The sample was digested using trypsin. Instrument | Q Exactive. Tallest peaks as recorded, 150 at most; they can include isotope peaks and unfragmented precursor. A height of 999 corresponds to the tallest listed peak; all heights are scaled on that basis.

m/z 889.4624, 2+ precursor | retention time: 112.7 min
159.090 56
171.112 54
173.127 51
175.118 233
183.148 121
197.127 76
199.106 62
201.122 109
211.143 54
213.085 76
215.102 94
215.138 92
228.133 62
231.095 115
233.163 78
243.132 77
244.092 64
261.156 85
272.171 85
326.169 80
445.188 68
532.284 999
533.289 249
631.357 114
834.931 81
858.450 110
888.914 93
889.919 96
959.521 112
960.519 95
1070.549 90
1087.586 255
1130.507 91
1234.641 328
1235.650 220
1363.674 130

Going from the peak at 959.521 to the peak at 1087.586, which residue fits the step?
They sit 128.065 apart, and that matches glutamine (Q) (residue mass 128.059).

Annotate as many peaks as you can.
internal VT-CO 173.127
y1 175.118
internal VP 197.127
internal VT 201.122
internal TE-H2O 213.085
b2 215.102
internal NL 228.133
internal TE 231.095
y2 272.171
internal DVTE 445.188
y4 532.284
y4 isotope 533.289
y5 631.357
y8 959.521
y8 isotope 960.519
y9-NH3 1070.549
y9 1087.586
b10-NH3 1130.507
y10 1234.641
y10 isotope 1235.650
y11 1363.674

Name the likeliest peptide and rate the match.
- VDVTEFQTNLVPYPR (99%)